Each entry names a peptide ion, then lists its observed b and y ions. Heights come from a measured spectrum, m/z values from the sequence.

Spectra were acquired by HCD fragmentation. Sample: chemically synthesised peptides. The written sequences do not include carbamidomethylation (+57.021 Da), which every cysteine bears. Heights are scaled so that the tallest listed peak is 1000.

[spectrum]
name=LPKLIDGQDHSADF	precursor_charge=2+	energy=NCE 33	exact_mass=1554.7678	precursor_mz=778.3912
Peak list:
  1345.6383 / 213 <y12>
  1217.5433 / 617 <y11>
  1104.4592 / 766 <y10>
  991.3752 / 468 <y9>
  980.5411 / 192 <b9>
  876.3483 / 426 <y8>
  721.8492 / 638 <y13(2+)>
  695.8517 / 319 <b13(2+)>
  691.2682 / 106 <y6>
  680.4341 / 213 <b6>
  673.3228 / 213 <y12(2+)>
  602.8196 / 106 <b11(2+)>
  576.2413 / 277 <y5>
  565.4072 / 255 <b5>
  559.3036 / 128 <b10(2+)>
  452.3231 / 766 <b4>
  339.2391 / 1000 <b3>
  281.1132 / 170 <y2>
  211.1441 / 319 <b2>

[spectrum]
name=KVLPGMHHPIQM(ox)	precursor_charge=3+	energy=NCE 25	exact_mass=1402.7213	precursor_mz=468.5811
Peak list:
  900.4872 / 74 <b8>
  763.4283 / 74 <b7>
  638.3205 / 173 <y11(2+)>
  626.3694 / 37 <b6>
  619.8450 / 1000 <b11(2+)>
  588.7863 / 161 <y10(2+)>
  555.8157 / 852 <b10(2+)>
  532.2442 / 235 <y9(2+)>
  504.2487 / 148 <y4>
  499.2737 / 111 <b9(2+)>
  495.3289 / 25 <b5>
  450.7473 / 271 <b8(2+)>
  389.6869 / 25 <y6(2+)>
  341.2547 / 86 <b3>
  294.1118 / 296 <y2>
  228.1707 / 37 <b2>
  166.0532 / 802 <y1>

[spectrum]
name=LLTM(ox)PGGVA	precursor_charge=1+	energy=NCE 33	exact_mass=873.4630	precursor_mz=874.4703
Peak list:
  785.4226 / 50 <b8>
  686.3542 / 20 <b7>
  547.2545 / 70 <y6>
  475.2585 / 80 <b4>
  400.2191 / 1000 <y5>
  328.2231 / 160 <b3>
  246.1448 / 10 <y3>
  227.1754 / 100 <b2>

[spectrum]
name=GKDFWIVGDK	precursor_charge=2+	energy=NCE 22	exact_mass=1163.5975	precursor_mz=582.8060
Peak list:
  1018.4993 / 200 <b9>
  979.4883 / 1000 <y8>
  903.4723 / 40 <b8>
  864.4614 / 280 <y7>
  846.4509 / 360 <b7>
  747.3824 / 240 <b6>
  717.3930 / 340 <y6>
  634.2984 / 180 <b5>
  554.2953 / 120 <y9(2+)>
  448.2191 / 180 <b4>
  418.2296 / 380 <y4>
  319.1612 / 500 <y3>
  301.1506 / 280 <b3>
  262.1397 / 60 <y2>
  186.1237 / 660 <b2>
  147.1128 / 180 <y1>

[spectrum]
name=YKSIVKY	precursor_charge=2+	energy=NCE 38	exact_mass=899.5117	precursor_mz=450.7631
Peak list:
  737.4556 / 120 <y6>
  719.4450 / 20 <b6>
  609.3607 / 250 <y5>
  591.3501 / 80 <b5>
  522.3286 / 30 <y4>
  492.2816 / 60 <b4>
  409.2445 / 240 <y3>
  379.1976 / 190 <b3>
  369.2314 / 50 <y6(2+)>
  360.2262 / 30 <b6(2+)>
  310.1761 / 1000 <y2>
  292.1656 / 360 <b2>
  182.0812 / 370 <y1>

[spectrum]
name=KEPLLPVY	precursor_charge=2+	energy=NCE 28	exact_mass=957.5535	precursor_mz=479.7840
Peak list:
  777.4869 / 240 <b7>
  678.4185 / 40 <b6>
  581.3657 / 1000 <b5>
  491.2864 / 20 <y4>
  468.2816 / 80 <b4>
  378.2024 / 220 <y3>
  355.1976 / 40 <b3>
  339.7129 / 110 <b6(2+)>
  291.1865 / 20 <b5(2+)>
  281.1496 / 60 <y2>
  258.1448 / 50 <b2>
  182.0812 / 470 <y1>

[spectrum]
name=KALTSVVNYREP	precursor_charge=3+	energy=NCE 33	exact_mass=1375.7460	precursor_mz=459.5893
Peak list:
  876.4574 / 10 <y7>
  777.3890 / 240 <y6>
  699.4399 / 60 <b7>
  678.3206 / 1000 <y5>
  600.3715 / 500 <b6>
  564.2776 / 330 <y4>
  501.3031 / 270 <b5>
  414.2711 / 40 <b4>
  401.2143 / 130 <y3>
  313.2234 / 60 <b3>
  200.1394 / 20 <b2>
  116.0706 / 200 <y1>

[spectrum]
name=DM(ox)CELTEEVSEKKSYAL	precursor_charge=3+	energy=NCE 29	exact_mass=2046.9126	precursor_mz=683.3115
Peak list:
  1282.6525 / 77 <y11>
  1153.6100 / 66 <y10>
  1024.5674 / 99 <y9>
  925.4989 / 352 <y8>
  893.4324 / 1000 <y15(2+)>
  838.4669 / 77 <y7>
  813.4171 / 439 <y14(2+)>
  748.8958 / 561 <y13(2+)>
  709.4243 / 132 <y6>
  692.3538 / 583 <y12(2+)>
  665.2269 / 44 <b5>
  641.8299 / 88 <y11(2+)>
  581.3293 / 165 <y5>
  577.3086 / 121 <y10(2+)>
  552.1429 / 121 <b4>
  512.7873 / 143 <y9(2+)>
  463.2531 / 110 <y8(2+)>
  423.1003 / 132 <b3>
  366.2024 / 33 <y3>
  263.0696 / 571 <b2>
  203.1390 / 209 <y2>
  132.1019 / 198 <y1>

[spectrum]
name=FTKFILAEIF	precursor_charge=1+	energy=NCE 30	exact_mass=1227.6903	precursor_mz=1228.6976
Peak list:
  1081.6292 / 90 <y9>
  1063.6187 / 140 <b9>
  950.5346 / 490 <b8>
  821.4920 / 260 <b7>
  750.4549 / 390 <b6>
  637.3708 / 850 <b5>
  592.3341 / 150 <y5>
  524.2867 / 1000 <b4>
  377.2183 / 470 <b3>
  279.1703 / 110 <y2>
  249.1234 / 130 <b2>
  166.0863 / 110 <y1>

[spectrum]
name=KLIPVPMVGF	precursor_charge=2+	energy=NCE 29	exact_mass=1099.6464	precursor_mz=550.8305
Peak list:
  935.5746 / 170 <b9>
  878.5532 / 410 <b8>
  859.4746 / 20 <y8>
  779.4848 / 410 <b7>
  746.3906 / 280 <y7>
  649.3378 / 20 <y6>
  648.4443 / 20 <b6>
  551.3915 / 630 <b5>
  550.2694 / 780 <y5>
  468.2910 / 30 <b9(2+)>
  453.2166 / 20 <y4>
  452.3231 / 20 <b4>
  439.7802 / 40 <b8(2+)>
  390.2460 / 60 <b7(2+)>
  355.2704 / 800 <b3>
  324.7258 / 290 <b6(2+)>
  322.1761 / 260 <y3>
  242.1863 / 40 <b2>
  223.1077 / 1000 <y2>
  166.0863 / 610 <y1>

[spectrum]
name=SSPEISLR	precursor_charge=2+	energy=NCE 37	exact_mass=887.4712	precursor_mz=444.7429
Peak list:
  714.4145 / 490 <y6>
  617.3617 / 1000 <y5>
  488.3191 / 990 <y4>
  375.2350 / 310 <y3>
  357.7109 / 230 <y6(2+)>
  288.2030 / 50 <y2>
  175.1190 / 250 <y1>
  175.0713 / 120 <b2>